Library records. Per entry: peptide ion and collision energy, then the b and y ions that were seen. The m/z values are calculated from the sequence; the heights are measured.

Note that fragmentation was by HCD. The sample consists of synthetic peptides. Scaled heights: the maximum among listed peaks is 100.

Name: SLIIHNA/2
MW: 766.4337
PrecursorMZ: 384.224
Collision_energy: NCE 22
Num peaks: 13
201.1234 42 b2
204.0979 2 y2
284.1661 10 y5^2
314.2074 4 b3
339.7003 1 b6^2
340.7081 4 y6^2
341.1568 31 y3
427.2915 1 b4
454.2408 34 y4
564.3504 1 b5
567.3250 100 y5
678.3933 1 b6
680.4090 2 y6

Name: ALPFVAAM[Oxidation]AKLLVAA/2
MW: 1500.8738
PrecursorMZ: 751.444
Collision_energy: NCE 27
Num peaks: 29
161.0921 35 y2
185.1284 13 b2
260.1605 15 y3
282.1812 12 b3
429.2496 12 b4
508.7835 22 b10^2
528.3181 27 b5
537.3230 2 y11^2
565.3256 47 b11^2
599.3552 15 b6
614.4236 7 y6
621.8676 23 b12^2
659.3836 100 y13^2
670.3923 8 b7
671.4018 12 b13^2
685.4607 8 y7
706.9203 4 b14^2
817.4277 5 b8
832.4961 14 y8
888.4648 9 b9
903.5332 24 y9
974.5703 34 y10
1016.5598 11 b10
1073.6387 15 y11
1129.6438 38 b11
1220.7072 6 y12
1242.7279 36 b12
1317.7599 6 y13
1341.7963 11 b13

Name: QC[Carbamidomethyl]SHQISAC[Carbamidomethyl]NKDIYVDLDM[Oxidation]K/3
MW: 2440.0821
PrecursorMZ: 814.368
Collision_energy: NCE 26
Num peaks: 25
147.1128 10 y1
289.0965 12 b2
294.1482 100 y2
409.1751 8 y3
522.2592 32 y4
628.3156 8 y10^2
637.2861 14 y5
641.2460 9 b5
657.7875 13 b11^2
715.3010 15 b12^2
736.3546 13 y6
754.3301 13 b6
771.8430 28 b13^2
844.3869 52 y14^2
853.3747 10 b14^2
899.4179 60 y7
900.9290 31 y15^2
902.9089 10 b15^2
960.4224 37 b16^2
964.9583 28 y16^2
1012.5020 38 y8
1033.4877 11 y17^2
1074.4779 43 b18^2
1077.0037 50 y18^2
1127.5289 50 y9

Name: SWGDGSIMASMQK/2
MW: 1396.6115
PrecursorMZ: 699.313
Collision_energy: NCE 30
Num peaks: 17
147.1128 7 y1
274.1186 57 b2
275.1714 6 y2
331.1401 4 b3
406.2119 9 y3
446.1670 4 b4
493.2439 23 y4
503.1885 1 b5
564.2810 21 y5
590.2205 1 b6
655.7970 3 y12^2
695.3215 34 y6
808.4056 17 y7
895.4376 9 y8
952.4590 25 y9
1067.4860 16 y10
1124.5074 100 y11

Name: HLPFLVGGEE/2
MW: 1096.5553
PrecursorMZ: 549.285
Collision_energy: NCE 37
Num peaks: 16
148.0604 80 y1
251.1503 100 b2
277.1030 10 y2
304.6814 3 b5^2
334.1245 4 y3
354.2156 6 b6^2
382.7263 4 b7^2
391.1460 9 y4
490.2144 3 y5
495.2714 32 b4
603.2985 1 y6
608.3555 58 b5
707.4239 13 b6
764.4454 4 b7
821.4669 11 b8
950.5094 3 b9